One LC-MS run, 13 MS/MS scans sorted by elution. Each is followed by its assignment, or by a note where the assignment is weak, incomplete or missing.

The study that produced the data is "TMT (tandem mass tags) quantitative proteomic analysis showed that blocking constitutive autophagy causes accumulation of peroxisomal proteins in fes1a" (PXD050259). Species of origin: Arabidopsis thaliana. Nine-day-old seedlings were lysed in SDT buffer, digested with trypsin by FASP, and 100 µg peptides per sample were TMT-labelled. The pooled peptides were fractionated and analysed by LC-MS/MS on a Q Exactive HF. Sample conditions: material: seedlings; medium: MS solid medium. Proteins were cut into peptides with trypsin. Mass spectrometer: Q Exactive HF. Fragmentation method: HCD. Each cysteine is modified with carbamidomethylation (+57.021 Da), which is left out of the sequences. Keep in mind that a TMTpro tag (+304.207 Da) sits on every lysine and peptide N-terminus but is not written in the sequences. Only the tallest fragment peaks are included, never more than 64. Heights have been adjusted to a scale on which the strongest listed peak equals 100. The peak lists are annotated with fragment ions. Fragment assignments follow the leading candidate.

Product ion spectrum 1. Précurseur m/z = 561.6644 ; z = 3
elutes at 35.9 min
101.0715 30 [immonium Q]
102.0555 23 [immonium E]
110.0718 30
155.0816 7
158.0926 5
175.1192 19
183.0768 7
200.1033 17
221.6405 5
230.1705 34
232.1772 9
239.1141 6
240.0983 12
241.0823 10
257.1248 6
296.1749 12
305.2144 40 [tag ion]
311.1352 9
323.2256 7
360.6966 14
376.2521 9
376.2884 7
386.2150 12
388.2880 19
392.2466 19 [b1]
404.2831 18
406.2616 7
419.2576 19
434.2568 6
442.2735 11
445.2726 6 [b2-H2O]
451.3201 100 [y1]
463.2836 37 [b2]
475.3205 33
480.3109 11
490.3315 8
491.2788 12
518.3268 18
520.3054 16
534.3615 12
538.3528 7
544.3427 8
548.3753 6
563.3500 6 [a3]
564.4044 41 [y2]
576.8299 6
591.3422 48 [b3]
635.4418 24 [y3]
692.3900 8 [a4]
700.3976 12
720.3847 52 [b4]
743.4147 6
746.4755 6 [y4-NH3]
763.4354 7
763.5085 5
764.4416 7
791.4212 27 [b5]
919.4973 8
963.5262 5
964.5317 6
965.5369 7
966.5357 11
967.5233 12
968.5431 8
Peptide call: SAQEAQQAIK selected as M+1, confident
Theoretical neutral mass: 1680.9656 Da
Measured neutral mass: 1681.971 Da (M+1 peak)

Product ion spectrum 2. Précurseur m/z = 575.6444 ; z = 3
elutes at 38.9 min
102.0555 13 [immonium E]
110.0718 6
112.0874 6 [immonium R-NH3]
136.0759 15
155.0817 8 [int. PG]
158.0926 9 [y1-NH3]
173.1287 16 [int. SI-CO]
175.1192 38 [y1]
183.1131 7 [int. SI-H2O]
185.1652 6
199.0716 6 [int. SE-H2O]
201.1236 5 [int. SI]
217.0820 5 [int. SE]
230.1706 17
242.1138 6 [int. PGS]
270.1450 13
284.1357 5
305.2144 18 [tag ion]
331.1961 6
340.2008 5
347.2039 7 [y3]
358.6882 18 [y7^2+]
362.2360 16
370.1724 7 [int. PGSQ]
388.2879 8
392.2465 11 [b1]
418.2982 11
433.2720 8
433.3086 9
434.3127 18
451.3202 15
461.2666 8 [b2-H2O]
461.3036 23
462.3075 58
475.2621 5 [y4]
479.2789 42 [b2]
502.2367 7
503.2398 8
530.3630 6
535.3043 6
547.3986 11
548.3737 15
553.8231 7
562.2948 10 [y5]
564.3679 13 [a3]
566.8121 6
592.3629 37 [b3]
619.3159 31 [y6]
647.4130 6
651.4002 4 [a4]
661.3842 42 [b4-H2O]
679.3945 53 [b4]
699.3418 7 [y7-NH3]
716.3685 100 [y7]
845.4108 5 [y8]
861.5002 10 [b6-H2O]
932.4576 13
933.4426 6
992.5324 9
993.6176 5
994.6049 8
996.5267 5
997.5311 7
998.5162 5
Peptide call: SSISISEPGSQTAR selected as M+1, confident
Theoretical neutral mass: 1722.9073 Da
Measured neutral mass: 1723.911 Da (M+1 peak)

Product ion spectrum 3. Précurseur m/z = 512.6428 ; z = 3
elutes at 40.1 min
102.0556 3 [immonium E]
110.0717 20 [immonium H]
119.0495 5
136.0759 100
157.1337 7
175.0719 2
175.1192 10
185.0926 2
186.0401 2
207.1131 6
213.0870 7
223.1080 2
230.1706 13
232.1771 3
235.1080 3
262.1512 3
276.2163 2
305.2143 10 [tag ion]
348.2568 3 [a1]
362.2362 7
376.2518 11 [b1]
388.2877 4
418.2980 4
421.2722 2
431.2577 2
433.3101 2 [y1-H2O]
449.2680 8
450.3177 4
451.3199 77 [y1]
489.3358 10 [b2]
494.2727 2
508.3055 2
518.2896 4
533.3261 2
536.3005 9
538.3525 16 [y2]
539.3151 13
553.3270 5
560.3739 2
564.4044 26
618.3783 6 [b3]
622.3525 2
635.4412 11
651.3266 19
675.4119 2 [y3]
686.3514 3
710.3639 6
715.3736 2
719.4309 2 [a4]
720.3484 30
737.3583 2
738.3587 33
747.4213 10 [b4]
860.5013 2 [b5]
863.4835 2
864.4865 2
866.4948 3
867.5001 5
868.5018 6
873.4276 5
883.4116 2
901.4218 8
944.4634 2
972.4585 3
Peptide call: AIEELHSK selected as M+1, confident
Theoretical neutral mass: 1533.9012 Da
Measured neutral mass: 1534.907 Da (M+1 peak)

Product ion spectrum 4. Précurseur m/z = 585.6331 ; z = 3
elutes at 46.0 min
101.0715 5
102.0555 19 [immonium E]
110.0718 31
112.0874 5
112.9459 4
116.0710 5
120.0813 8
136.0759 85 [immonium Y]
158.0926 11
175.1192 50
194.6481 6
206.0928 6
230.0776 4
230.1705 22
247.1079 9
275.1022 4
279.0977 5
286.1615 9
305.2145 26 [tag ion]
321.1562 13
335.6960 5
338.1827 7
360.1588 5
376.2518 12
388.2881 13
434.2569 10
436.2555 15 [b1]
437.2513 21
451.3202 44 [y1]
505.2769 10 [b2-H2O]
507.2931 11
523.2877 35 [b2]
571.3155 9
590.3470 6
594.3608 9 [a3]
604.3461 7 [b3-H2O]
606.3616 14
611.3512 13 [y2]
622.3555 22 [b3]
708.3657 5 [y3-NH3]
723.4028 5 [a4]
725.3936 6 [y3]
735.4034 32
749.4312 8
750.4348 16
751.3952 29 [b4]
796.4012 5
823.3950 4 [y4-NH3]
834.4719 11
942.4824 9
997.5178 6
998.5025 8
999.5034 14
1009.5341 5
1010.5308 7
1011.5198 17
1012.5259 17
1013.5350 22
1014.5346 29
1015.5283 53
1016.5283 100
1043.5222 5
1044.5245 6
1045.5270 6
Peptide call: MSVEYDNCK selected as M+1, confident
Theoretical neutral mass: 1752.8672 Da
Measured neutral mass: 1753.877 Da (M+1 peak)

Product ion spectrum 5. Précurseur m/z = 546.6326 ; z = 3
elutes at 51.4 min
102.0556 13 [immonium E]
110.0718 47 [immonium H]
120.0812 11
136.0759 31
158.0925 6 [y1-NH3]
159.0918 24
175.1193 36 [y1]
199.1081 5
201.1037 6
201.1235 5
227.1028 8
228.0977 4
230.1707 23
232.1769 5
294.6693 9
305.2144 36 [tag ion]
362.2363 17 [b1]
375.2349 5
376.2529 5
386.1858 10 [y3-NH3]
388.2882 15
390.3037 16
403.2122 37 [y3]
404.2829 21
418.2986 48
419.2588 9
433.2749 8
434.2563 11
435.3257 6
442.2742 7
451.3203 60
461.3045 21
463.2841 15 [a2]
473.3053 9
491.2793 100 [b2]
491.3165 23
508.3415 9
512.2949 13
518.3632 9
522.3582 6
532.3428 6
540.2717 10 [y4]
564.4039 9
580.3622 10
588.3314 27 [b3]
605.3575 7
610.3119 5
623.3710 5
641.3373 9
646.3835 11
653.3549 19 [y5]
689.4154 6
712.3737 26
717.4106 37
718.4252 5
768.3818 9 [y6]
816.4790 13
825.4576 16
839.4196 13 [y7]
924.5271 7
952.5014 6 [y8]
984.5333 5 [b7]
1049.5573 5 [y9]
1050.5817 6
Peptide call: GEPPLADLHPMR selected as M+1, confident
Theoretical neutral mass: 1635.8728 Da
Measured neutral mass: 1636.876 Da (M+1 peak)

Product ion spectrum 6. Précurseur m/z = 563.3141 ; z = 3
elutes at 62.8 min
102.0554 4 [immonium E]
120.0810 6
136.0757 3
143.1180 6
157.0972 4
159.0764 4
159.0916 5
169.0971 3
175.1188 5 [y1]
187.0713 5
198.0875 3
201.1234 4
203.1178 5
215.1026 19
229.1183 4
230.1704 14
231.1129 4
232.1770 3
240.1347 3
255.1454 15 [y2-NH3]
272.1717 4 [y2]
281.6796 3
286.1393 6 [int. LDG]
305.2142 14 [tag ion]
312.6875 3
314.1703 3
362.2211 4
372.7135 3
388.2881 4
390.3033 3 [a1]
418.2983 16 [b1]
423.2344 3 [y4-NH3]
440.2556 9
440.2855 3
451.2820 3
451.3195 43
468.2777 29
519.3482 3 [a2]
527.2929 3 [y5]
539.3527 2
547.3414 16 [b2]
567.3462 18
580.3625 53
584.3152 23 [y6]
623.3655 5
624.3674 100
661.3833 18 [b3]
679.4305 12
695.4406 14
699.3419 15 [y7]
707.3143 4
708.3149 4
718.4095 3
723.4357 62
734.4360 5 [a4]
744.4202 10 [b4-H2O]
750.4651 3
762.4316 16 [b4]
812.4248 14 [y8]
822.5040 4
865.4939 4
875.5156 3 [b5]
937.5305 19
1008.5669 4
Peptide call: LENTLLDGSPAPR selected as M+1, confident
Theoretical neutral mass: 1685.9273 Da
Measured neutral mass: 1686.920 Da (M+1 peak)

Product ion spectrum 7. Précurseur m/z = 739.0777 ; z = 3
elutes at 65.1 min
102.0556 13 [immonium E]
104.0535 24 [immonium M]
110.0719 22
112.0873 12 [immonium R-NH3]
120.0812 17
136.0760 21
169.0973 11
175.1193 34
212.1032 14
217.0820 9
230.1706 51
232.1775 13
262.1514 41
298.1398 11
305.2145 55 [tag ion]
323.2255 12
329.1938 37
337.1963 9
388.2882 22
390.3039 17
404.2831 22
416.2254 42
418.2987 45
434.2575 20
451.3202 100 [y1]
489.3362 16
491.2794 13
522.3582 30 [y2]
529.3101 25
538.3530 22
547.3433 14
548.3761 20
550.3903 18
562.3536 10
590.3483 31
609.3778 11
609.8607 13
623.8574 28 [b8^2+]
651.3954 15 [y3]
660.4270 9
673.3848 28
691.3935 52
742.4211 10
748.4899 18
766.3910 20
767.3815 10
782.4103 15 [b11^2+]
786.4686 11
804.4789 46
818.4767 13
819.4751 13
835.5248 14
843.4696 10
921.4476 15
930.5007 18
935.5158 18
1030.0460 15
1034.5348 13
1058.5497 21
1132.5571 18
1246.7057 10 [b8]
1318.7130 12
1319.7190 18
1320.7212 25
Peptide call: RLQQSLSEMADEAK selected as M+1, possible
Measured neutral mass: 2214.211 Da (M+1 peak)

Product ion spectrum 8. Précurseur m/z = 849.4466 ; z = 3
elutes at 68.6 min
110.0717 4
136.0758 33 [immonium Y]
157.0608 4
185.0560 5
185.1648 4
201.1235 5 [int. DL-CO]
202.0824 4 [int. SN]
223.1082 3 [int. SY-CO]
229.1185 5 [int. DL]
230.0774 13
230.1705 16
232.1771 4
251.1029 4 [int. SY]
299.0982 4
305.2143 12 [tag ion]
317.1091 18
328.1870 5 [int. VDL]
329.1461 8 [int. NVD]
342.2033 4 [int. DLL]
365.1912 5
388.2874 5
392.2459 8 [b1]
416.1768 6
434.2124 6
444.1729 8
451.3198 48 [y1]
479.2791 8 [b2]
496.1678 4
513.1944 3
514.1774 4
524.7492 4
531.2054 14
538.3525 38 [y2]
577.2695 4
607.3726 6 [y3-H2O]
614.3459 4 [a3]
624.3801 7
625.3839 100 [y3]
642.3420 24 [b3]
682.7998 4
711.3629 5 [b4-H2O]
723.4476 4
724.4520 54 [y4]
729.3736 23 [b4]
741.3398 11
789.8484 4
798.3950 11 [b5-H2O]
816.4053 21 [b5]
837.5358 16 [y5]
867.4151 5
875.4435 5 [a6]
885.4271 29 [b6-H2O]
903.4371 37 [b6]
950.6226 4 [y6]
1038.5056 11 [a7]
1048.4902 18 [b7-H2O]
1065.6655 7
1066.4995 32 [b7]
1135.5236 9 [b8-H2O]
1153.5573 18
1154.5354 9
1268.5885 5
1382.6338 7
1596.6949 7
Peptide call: SSYSSSYSNNVDLLVSSK selected as M+1, possible; or SSYSSSYSN(+0.98)NVDLLVSSK, unlikely; or SSYSSSYSNN(+0.98)VDLLVSSK, unlikely
A deamidated peptide is hard to tell from a heavier isotope of the unmodified one.
Measured neutral mass: 2545.318 Da (M+1 peak)

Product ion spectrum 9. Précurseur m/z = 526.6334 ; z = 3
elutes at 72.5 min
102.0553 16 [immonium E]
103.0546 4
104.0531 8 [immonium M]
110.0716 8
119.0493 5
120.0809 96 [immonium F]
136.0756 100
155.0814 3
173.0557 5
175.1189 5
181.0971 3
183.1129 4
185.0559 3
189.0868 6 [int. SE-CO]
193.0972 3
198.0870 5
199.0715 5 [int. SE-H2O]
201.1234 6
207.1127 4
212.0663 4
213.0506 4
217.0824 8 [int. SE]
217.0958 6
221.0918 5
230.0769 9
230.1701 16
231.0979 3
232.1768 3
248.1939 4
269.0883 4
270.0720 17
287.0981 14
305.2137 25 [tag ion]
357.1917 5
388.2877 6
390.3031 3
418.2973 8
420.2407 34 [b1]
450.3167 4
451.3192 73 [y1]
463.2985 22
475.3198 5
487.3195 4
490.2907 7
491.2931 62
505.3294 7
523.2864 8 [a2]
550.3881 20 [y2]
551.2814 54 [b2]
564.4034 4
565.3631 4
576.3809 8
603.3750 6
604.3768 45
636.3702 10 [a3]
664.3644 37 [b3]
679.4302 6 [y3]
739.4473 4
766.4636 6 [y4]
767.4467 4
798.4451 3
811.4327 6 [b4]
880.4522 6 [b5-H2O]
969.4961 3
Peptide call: DMIFSEVK selected as M+1, confident
Theoretical neutral mass: 1575.8828 Da
Measured neutral mass: 1576.878 Da (M+1 peak)

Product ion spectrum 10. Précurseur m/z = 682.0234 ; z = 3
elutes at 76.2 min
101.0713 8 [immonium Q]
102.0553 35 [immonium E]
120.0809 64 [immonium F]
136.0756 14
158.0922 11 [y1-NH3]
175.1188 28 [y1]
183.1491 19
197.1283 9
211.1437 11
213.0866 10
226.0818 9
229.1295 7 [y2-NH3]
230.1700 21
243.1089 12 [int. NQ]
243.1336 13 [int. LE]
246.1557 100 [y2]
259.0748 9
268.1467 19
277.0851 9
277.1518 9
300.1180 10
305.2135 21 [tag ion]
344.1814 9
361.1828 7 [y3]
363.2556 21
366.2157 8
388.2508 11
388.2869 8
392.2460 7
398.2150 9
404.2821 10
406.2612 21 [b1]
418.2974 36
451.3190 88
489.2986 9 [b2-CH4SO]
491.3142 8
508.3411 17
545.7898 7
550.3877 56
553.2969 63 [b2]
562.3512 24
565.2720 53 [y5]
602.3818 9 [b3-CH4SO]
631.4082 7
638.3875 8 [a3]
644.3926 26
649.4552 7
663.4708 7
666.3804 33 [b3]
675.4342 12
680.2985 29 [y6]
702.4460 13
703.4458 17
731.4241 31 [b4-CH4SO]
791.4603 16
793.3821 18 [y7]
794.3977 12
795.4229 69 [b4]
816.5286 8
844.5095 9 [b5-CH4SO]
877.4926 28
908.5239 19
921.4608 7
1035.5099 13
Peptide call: TM(+15.99)LEIVNQLDGFDAR selected as M+2, probable; or TM(+15.99)LEIVN(+0.98)QLDGFDAR selected as M+1, unlikely
A deamidated peptide is hard to tell from a heavier isotope of the unmodified one.
Theoretical neutral mass: 2041.0475 Da
Measured neutral mass: 2043.048 Da (M+2 peak)

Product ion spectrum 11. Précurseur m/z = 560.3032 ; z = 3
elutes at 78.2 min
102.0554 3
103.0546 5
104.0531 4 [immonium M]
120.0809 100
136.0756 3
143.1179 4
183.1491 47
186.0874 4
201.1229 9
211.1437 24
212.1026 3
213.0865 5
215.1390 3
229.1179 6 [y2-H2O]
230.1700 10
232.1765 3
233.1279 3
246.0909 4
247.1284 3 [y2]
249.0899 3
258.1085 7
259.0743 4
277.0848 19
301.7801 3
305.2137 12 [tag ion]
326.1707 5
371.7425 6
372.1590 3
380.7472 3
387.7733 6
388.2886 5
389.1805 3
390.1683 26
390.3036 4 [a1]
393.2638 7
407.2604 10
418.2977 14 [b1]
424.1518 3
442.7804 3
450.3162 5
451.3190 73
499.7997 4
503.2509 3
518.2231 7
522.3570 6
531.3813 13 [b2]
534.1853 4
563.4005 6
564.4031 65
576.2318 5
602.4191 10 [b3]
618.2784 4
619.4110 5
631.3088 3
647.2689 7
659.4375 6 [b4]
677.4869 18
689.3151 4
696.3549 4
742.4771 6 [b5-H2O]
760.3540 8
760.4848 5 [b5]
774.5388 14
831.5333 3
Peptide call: IIAGTAANMGIDID, probable
Theoretical neutral mass: 1677.8932 Da
Measured neutral mass: 1677.888 Da
Termini: one end was not made by the enzyme

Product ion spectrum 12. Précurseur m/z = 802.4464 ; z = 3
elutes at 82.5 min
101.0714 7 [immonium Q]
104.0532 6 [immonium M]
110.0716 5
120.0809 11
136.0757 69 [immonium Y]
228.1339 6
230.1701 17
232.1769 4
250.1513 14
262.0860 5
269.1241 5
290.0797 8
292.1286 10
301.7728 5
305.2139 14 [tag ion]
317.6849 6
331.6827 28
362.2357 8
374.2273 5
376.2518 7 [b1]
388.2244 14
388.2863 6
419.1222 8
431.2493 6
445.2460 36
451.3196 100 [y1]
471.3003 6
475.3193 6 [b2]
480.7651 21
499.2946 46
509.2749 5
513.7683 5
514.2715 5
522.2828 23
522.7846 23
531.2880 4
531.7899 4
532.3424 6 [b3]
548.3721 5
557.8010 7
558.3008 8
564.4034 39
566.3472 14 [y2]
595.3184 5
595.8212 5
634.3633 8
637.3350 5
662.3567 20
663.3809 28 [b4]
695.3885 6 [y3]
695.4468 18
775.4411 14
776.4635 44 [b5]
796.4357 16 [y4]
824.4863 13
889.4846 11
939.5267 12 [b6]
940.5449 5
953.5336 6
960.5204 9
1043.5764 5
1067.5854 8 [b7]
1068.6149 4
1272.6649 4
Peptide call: AVGMLYQVVDDITEDK selected as M+1, probable
Theoretical neutral mass: 2403.2853 Da
Measured neutral mass: 2404.317 Da (M+1 peak)

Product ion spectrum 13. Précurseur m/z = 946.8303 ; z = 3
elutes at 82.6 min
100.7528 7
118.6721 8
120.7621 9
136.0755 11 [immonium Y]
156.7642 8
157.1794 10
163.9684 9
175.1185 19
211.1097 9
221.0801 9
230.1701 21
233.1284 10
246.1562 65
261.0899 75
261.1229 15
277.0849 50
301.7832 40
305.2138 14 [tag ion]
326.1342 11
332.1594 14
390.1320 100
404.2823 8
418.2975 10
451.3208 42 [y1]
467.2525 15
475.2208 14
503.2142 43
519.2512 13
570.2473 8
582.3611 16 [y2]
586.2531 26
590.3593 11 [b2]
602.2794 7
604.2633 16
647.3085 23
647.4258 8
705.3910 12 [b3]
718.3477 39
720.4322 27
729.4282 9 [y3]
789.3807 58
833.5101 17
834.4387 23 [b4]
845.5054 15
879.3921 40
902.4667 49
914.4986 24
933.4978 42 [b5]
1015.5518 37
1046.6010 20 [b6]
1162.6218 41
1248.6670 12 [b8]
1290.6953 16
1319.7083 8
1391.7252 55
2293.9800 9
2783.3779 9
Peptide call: WVDEVISDAPYAITEDFMK selected as M+1, probable
Theoretical neutral mass: 2836.4490 Da
Measured neutral mass: 2837.469 Da (M+1 peak)